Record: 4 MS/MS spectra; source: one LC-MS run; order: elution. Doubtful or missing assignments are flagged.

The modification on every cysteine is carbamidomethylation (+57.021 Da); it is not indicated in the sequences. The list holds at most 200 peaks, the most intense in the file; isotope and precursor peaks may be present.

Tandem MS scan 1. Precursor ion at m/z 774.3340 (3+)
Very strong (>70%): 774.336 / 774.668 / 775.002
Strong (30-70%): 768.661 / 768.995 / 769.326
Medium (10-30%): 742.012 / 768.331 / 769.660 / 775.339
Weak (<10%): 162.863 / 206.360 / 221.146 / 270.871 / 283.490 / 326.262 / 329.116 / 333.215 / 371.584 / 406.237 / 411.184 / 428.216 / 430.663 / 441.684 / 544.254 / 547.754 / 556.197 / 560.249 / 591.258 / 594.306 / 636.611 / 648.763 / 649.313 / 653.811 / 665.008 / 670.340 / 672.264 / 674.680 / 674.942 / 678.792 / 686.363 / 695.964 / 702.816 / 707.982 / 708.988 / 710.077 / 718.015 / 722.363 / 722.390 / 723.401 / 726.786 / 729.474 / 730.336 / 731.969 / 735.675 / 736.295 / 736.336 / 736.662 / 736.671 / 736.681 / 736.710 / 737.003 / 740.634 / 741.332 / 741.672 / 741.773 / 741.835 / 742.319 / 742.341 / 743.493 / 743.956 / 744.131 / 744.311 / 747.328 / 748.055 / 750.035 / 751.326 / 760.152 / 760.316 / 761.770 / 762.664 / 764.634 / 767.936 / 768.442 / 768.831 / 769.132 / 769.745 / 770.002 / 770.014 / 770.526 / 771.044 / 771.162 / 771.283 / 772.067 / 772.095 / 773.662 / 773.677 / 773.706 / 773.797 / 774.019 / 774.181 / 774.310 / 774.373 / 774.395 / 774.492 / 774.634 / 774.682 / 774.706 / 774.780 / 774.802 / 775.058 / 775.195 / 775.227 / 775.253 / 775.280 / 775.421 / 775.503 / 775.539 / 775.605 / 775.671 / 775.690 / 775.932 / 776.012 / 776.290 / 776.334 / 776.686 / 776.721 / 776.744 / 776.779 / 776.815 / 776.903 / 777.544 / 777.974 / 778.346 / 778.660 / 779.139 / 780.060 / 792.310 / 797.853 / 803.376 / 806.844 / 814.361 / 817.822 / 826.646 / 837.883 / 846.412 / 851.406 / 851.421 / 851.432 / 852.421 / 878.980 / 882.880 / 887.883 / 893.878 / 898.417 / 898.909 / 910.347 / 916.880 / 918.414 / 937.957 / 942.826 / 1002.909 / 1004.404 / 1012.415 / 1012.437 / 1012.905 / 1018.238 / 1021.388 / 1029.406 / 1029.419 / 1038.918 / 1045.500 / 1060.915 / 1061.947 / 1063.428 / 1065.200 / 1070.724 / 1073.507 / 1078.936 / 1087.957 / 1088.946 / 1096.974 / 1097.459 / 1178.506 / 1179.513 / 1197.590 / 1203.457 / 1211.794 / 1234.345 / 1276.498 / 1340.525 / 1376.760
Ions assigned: 803.376 y6; 1179.513 y10; 747.328 y14^2; 797.853 y15^2; 1012.437 y19^2; 1002.909 b18^2; 1087.957 b20^2; 1078.936 b20-H2O^2; 741.672 p-H3PO4^3; 768.331 p-H2O^3; 768.661 p-NH3^3; 774.336 p^3; 742.012 p-H3PO4^3 iso1; 742.341 p-H3PO4^3 iso2; 768.995 p-NH3^3 iso1; 769.326 p-NH3^3 iso2; 769.660 p-NH3^3 iso3
Best match: HCVGLCTDGAASMTGRY(+79.97)SGLK
Estimated probability: 35%
Close rivals: QAVEMKNDKSEEEQS(+79.97)SSSVK isolated at M+1 (5%); HCVGLCTDGAAS(+79.97)MTGRYSGLK (5%); another sequence or form (55%)

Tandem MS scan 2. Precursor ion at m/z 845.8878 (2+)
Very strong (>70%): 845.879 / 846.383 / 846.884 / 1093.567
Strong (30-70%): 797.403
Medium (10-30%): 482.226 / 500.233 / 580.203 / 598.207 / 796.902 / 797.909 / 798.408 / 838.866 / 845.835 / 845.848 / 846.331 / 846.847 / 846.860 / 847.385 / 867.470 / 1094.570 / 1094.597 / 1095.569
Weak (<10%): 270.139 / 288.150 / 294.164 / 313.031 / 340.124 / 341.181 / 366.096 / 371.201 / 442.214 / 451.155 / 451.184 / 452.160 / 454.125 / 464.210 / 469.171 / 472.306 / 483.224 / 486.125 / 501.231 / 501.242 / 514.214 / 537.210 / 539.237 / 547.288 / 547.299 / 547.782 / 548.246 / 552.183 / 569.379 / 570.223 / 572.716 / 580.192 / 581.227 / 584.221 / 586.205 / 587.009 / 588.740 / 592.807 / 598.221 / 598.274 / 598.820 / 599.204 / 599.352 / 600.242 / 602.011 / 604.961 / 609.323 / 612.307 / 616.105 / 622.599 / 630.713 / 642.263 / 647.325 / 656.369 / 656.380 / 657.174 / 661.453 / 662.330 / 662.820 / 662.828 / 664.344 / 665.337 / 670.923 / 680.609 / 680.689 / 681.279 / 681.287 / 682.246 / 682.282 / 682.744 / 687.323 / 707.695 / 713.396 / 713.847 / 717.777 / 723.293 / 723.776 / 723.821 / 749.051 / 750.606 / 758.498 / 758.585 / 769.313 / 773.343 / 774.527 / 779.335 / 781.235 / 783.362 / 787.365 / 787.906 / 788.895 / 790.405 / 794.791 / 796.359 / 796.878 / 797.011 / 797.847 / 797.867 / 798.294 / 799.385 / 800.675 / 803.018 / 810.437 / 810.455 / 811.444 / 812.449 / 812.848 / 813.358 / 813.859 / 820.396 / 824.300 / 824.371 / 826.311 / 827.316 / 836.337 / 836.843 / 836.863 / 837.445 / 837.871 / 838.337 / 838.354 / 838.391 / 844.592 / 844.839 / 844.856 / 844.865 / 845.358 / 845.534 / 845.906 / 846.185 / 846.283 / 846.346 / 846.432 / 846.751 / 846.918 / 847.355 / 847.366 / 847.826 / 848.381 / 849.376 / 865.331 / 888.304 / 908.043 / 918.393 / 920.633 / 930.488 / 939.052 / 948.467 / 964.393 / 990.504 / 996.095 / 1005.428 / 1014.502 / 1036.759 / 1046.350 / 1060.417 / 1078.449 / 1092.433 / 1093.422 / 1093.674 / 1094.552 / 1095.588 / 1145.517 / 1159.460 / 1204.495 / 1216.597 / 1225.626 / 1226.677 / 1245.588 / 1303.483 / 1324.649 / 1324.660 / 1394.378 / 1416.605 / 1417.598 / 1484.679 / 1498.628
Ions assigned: 599.352 y5; 656.369 y6; 713.396 y7; 810.437 y8; 867.470 y9; 1093.567 y11; 547.288 y11^2; 662.330 y13^2; 469.171 b4; 598.207 b5; 824.300 b7; 1092.433 b11; 1416.605 b14; 451.155 b4-H2O; 500.233 b5-H3PO4; 580.203 b5-H2O; 783.362 b8-H3PO4; 340.124 a3; 796.902 p-H3PO4^2; 452.160 b4-H2O iso1; 662.828 y13^2 iso1; 797.403 p-H3PO4^2 iso1; 797.909 p-H3PO4^2 iso2; 798.408 p-H3PO4^2 iso3; 811.444 y8 iso1; 812.449 y8 iso2; 1094.570 y11 iso1; 1095.569 y11 iso2; 1417.598 b14 iso1
Best match: SS(+79.97)ITEPEGPGGPNIQK
Estimated probability: 60%
Close rivals: S(+79.97)SITEPEGPGGPNIQK (35%); SSIT(+79.97)EPEGPGGPNIQK (5%)
Too few site-determining ions to place the modification firmly.

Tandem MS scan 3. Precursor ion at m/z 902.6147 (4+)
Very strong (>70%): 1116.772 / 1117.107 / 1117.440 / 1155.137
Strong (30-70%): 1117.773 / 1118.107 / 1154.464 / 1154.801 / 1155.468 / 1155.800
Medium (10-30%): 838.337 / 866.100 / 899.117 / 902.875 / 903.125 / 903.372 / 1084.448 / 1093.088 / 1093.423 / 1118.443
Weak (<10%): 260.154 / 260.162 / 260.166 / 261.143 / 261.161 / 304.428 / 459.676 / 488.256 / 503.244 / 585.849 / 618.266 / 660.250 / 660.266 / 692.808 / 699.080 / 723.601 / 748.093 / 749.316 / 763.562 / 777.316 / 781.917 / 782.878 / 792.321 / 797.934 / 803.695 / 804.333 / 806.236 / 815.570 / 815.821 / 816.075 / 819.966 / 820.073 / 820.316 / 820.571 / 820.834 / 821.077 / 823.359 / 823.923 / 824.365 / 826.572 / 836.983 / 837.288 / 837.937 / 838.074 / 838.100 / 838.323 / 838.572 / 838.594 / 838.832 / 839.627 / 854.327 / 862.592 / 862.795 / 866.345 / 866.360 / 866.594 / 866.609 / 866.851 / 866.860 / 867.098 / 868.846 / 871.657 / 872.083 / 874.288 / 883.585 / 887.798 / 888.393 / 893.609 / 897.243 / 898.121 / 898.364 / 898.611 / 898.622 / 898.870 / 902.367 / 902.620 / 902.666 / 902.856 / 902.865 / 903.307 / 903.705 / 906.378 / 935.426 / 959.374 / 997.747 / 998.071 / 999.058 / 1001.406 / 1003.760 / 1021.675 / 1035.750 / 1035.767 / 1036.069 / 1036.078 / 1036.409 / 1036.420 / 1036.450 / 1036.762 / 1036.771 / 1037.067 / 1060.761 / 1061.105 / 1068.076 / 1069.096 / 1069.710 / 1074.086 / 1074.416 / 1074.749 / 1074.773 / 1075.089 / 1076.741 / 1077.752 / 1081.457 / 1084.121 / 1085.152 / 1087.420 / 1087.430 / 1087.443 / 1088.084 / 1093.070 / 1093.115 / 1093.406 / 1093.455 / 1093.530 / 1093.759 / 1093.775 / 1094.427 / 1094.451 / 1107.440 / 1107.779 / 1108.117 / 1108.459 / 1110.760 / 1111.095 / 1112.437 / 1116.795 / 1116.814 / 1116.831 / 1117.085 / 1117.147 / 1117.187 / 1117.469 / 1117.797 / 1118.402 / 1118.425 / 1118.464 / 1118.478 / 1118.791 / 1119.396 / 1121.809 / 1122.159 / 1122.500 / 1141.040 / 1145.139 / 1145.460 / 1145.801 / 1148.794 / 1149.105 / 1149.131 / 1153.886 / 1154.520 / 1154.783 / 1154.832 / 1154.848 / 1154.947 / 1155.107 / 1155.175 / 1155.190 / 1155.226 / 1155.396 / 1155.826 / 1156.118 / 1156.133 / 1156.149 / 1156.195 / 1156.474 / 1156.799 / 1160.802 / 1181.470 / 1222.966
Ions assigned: 260.162 y2; 503.244 y5; 618.266 y6; 804.333 y8; 660.266 b6; 459.676 b8^2; 1035.750 b27^3; 1074.086 b28^3; 1093.088 b29^3; 1116.772 b30^3; 1154.464 b31^3; 898.121 p-H2O^4; 898.364 p-NH3^4; 902.620 p^4; 898.611 p-NH3^4 iso1; 898.622 p-NH3^4 iso1; 898.870 p-NH3^4 iso2; 902.865 p^4 iso1; 1036.078 b27^3 iso1; 1036.409 b27^3 iso2; 1036.420 b27^3 iso2; 1036.762 b27^3 iso3; 1074.416 b28^3 iso1; 1074.749 b28^3 iso2; 1075.089 b28^3 iso3; 1093.423 b29^3 iso1; 1093.759 b29^3 iso2; 1154.801 b31^3 iso1
Best match: TRDDGDEEGLLTHSEEELEHS(+79.97)QDTDADDGALQ
Estimated probability: 45%
Close rivals: TRDDGDEEGLLTHS(+79.97)EEELEHSQDTDADDGALQ (25%); TRDDGDEEGLLTHSEEELEHSQDT(+79.97)DADDGALQ (10%); TRDDGDEEGLLT(+79.97)HSEEELEHSQDTDADDGALQ (10%)
Too few site-determining ions to place the modification firmly.

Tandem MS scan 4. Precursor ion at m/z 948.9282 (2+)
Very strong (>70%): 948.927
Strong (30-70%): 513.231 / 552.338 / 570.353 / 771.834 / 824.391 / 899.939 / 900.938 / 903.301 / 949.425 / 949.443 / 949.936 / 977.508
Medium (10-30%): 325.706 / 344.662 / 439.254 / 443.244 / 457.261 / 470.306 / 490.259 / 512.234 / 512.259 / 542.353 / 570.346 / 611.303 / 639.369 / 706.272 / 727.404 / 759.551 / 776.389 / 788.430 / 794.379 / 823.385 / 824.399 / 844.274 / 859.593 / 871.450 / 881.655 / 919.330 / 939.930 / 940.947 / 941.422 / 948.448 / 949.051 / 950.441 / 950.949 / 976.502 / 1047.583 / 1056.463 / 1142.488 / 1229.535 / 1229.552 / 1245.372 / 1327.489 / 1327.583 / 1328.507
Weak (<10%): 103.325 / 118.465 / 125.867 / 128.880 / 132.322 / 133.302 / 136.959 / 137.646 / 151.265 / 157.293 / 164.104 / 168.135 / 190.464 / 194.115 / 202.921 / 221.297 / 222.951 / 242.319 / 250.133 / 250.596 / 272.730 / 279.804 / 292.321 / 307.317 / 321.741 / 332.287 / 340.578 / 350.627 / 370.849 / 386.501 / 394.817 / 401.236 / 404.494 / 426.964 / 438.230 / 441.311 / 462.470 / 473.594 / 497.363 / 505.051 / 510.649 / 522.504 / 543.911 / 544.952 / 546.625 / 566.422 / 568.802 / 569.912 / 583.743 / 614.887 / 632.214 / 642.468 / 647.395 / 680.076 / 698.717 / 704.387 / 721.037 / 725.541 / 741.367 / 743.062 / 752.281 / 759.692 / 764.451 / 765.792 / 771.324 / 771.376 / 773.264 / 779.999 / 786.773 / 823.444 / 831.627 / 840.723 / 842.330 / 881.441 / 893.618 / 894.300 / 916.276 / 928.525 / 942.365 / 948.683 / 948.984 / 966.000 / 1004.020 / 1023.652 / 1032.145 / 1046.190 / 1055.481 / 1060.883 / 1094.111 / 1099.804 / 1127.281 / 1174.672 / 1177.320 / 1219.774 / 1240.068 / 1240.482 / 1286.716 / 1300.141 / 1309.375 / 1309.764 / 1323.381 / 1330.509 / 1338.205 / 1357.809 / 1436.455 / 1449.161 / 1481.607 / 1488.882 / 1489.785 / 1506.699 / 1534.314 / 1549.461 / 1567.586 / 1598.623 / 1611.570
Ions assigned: 512.234 y4; 611.303 y5; 823.385 y7; 1240.482 y10; 771.324 y13^2; 570.353 b5; 1055.481 y9-H3PO4; 1142.488 y10-H3PO4; 1229.535 y11-H3PO4; 706.272 y12-NH3^2; 552.338 b5-H2O; 639.369 b6-H2O; 976.502 b9-H3PO4; 1056.463 b9-H2O; 542.353 a5; 899.939 p-H3PO4^2; 939.930 p-H2O^2; 948.927 p^2; 949.425 p^2 iso1
Best match: LLELTSSYS(+79.97)PDVSDYK
Estimated probability: 85%
Close rivals: another sequence or form (15%)

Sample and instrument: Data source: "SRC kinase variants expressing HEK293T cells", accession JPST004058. The sample under study is from Homo sapiens. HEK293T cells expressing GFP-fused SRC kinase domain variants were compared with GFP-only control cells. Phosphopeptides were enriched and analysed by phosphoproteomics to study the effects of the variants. Sample details: strain: HEK293T; material: cell lysate; extract: TiO2 phosphopeptide enrichment. The peptides come from proteins digested with trypsin.